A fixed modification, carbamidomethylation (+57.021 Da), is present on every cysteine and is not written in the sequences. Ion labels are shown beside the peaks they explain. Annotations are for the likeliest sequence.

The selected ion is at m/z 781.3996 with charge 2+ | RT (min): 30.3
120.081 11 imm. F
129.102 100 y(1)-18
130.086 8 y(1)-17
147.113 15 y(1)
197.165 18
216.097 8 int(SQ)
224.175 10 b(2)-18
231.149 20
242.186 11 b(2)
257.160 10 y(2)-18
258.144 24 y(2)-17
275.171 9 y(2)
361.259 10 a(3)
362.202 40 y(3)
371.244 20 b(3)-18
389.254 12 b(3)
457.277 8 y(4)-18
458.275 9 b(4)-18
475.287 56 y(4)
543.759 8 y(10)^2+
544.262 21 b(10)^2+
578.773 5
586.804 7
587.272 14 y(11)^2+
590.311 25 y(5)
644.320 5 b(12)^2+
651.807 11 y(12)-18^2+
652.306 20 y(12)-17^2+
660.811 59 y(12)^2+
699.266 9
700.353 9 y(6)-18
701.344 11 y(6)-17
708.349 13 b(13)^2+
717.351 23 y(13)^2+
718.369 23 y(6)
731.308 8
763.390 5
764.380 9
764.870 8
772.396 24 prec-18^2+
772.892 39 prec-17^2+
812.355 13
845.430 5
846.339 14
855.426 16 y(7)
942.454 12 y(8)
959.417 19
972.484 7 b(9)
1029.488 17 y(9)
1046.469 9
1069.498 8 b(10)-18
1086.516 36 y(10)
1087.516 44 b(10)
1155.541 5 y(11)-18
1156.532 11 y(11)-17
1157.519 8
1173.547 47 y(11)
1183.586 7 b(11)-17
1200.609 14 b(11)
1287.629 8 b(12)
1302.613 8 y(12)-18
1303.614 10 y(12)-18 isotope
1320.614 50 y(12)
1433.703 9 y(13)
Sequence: KIFSGSSHQDLSQK [very strong, 99%]
Modified residues: none
Formula: C67H108N20O23
Calculated monoisotopic mass: 1560.7896 Da
Intensity explained: 86%
Residues whose order the peaks leave open: none

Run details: Sample organism: Homo sapiens. Fragmentation = HCD.